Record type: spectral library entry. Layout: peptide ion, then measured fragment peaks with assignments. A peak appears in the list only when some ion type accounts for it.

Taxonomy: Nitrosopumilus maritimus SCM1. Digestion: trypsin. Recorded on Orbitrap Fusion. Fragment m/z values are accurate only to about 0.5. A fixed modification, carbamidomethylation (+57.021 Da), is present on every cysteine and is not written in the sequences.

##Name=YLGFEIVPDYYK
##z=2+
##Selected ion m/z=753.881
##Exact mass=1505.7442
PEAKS
* 129.1,24 y(1)-H2O+
* 147.1,23 y(1)+
* 249.1,81 a(2)+
* 277.2,38 b(2)+
* 334.2,33 b(3)+
* 473.4,15 y(3)+
* 685.4,100 y(5)+
* 686.4,33 y(5)+ isotope
* 784.5,50 y(6)+
* 897.5,35 y(7)+
* 1026.5,33 y(8)+
* 1027.6,23 y(8)+ isotope
* 1230.7,47 y(10)+
* 1231.6,41 y(10)+ isotope
* 1360.8,21 b(11)+
ID confidence: 99%

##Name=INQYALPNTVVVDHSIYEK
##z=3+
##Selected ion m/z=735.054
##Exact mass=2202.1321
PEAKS
* 147.1,14 y(1)+
* 211.1,18 b(2)-NH3+
* 228.2,37 b(2)+
* 356.2,47 b(3)+
* 388.9,14 y(6)++
* 439.3,11 y(3)+
* 446.2,12 y(7)++
* 519.3,13 b(4)+
* 545.3,14 y(9)++
* 590.3,25 b(5)+
* 702.4,11 y(12)++
* 750.9,100 y(13)++
* 776.6,20 y(6)+
* 807.5,42 y(14)++
* 843.0,19 y(15)++
* 891.5,27 y(7)+
* 924.5,77 y(16)++
* 990.5,41 y(8)+
* 991.6,17 y(8)+ isotope
* 1089.6,53 y(9)+
* 1090.6,35 y(9)+ isotope
* 1188.7,22 y(10)+
* 1189.7,14 y(10)+ isotope
* 1289.7,20 y(11)+
* 1290.7,15 y(11)+ isotope
* 1500.8,56 y(13)+
* 1501.9,35 y(13)+ isotope
ID confidence: 99%

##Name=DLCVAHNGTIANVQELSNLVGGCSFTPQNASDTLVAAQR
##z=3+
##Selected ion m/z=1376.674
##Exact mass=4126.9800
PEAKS
* 303.2,24 y(2)+
* 357.3,36 y(3)-NH3+
* 374.2,38 y(3)+
* 445.3,100 y(4)+
* 544.4,38 y(5)+
* 545.4,11 y(5)+ isotope
* 559.2,13 b(5)+
* 657.5,16 y(6)+
* 685.9,66 y(13)++
* 696.3,11 b(6)+
* 736.5,42 y(14)++
* 758.5,22 y(7)+
* 873.5,18 y(8)+
* 960.6,42 y(9)+
* 968.5,13 b(9)+
* 969.0,14 b(18)++
* 990.5,16 y(19)++
* 1025.5,49 b(19)++
* 1031.6,29 y(10)+
* 1063.5,11 b(10)-H2O+
* 1081.5,31 b(10)+
* 1145.6,31 y(11)+
* 1146.6,24 y(11)+ isotope
* 1152.6,27 b(11)+
* 1266.6,38 b(12)+
* 1267.7,13 b(12)+ isotope
* 1329.4,12 b(25)++
* 1365.7,30 b(13)+
* 1366.7,25 b(13)+ isotope
* 1471.8,43 y(14)+
* 1472.8,20 y(14)+ isotope
* 1493.8,15 b(14)+
* 1618.9,15 y(15)+
* 1622.9,17 b(15)+
* 1705.9,14 y(16)+
* 1979.9,25 y(19)+
* 1980.9,19 y(19)+ isotope
ID confidence: 99%